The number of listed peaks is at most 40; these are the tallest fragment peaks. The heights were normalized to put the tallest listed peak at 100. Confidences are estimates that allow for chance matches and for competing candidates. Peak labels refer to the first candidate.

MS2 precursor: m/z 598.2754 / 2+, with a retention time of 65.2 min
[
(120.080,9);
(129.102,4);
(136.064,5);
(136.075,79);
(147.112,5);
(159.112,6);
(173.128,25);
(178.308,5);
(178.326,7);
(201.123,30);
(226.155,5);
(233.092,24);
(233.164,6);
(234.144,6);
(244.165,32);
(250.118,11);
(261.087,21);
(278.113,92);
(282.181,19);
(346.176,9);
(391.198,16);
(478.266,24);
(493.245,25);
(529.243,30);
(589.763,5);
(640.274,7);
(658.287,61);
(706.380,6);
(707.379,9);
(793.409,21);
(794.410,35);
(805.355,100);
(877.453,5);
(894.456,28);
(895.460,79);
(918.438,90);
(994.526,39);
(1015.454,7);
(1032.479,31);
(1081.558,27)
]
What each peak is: 147.112 -> y1, 244.165 -> y2, 529.243 -> y4, 658.287 -> y5, 805.355 -> y6, 918.438 -> y7, 1032.479 -> y8, 278.113 -> b2, 391.198 -> b3, 129.102 -> y1-H2O, 226.155 -> y2-H2O, 640.274 -> y5-H2O, 1015.454 -> y8-NH3, 261.087 -> b2-NH3, 250.118 -> a2, 589.763 -> precursor-NH3^2, 120.080 -> F immonium, 136.075 -> Y immonium
Sequence: YNLFEGC[Nethylmaleimide]PK
Assignment confidence: almost certain, 99%
PTMs: N-ethylmaleimide on C7
Formula: C55H78N12O16S
Monoisotopic mass: 1194.5379 Da
Explained intensity: 58%
Backbone bonds with an ion: 7 of 8
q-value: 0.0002
Precursor neutral mass: 1194.536 Da
Order not fixed by the main ion series: G6-C7

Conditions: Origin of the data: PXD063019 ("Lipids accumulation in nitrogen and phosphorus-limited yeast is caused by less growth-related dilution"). Organisms in this study: Yarrowia lipolytica and Rhodotorula toruloides. Recorded for this sample: strain: IFO0880; material: cells; method: label-free data-dependent acquisition, Orbitrap Fusion Lumos. The peptides come from proteins digested with trypsin. Fragmentation = HCD.